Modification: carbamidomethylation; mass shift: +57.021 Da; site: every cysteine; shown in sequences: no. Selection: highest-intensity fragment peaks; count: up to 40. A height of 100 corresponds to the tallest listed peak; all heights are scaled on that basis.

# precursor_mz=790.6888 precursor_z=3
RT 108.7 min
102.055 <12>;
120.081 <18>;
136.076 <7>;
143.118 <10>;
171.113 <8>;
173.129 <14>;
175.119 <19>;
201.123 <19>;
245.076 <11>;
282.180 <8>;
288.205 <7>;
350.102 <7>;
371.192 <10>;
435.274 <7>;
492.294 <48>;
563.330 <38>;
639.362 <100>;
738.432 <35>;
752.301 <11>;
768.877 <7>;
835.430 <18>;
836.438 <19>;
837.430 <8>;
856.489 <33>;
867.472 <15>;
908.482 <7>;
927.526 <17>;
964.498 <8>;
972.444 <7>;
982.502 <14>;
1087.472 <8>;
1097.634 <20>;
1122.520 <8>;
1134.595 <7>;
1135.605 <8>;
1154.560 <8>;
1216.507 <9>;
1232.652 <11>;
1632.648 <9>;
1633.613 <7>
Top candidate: LSVQYHDEDEGDDEVFGFLR
Probability: 0.99
PTMs: none; Bond coverage: 12 of 19; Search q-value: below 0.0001; Neutral mass: 2369.045 Da
Identified fragments:
175.12 y1
288.21 y2
435.27 y3
492.29 y4
639.36 y5
738.43 y6
867.47 y7
982.50 y8
1154.56 y10
201.12 b2
972.44 b8
1087.47 b9
1216.51 b10
752.30 b13++
1632.65 b14
964.50 y8-H2O
282.18 b3-H2O
173.13 a2
245.08 internal-DE
102.06 immonium E
120.08 immonium F
136.08 immonium Y

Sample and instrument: Proteolysis: trypsin. MS instrument: Orbitrap Exploris 480 | fragmentation: HCD.